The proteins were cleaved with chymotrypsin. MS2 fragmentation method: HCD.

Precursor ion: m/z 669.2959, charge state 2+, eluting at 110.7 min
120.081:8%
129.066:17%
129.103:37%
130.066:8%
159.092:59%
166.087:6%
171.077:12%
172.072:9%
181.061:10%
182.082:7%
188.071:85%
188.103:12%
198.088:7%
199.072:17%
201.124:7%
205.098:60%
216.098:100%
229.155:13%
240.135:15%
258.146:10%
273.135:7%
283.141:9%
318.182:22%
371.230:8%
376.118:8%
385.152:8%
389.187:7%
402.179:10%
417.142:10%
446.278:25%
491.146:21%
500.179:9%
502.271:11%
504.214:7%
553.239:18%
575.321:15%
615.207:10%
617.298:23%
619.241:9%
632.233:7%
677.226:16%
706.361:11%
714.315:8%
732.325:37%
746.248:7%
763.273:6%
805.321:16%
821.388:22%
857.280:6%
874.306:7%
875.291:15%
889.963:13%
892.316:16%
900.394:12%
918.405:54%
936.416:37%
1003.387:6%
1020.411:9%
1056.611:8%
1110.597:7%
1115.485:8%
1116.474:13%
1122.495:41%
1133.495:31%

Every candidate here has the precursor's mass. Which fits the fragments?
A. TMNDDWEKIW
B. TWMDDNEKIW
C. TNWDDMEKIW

C

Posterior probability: 99%
Peak labels:
mz,ion
216.098,b2
205.098,y1
159.092,imm W
918.405,y7-H2O
1122.495,y8
936.416,y7
1133.495,b9
446.278,y3
821.388,y6
318.182,y2
491.146,internal-DDME
553.239,y8-NH3++
199.072,b2-NH3
892.316,b7
875.291,b7-NH3
575.321,y4
240.135,internal-EK-H2O
1116.474,b9-NH3
188.103,a2
706.361,y5
502.271,internal-MEKI
615.207,b5-NH3
258.146,internal-EK
402.179,b3
417.142,internal-WDD
1020.411,b8
500.179,b4-NH3
1115.485,b9-H2O
371.230,internal-EKI
376.118,internal-DME
385.152,b3-NH3
504.214,internal-DMEK
746.248,b6-NH3
198.088,b2-H2O
874.306,b7-H2O
632.233,b5
389.187,internal-MEK
763.273,b6
1003.387,b8-NH3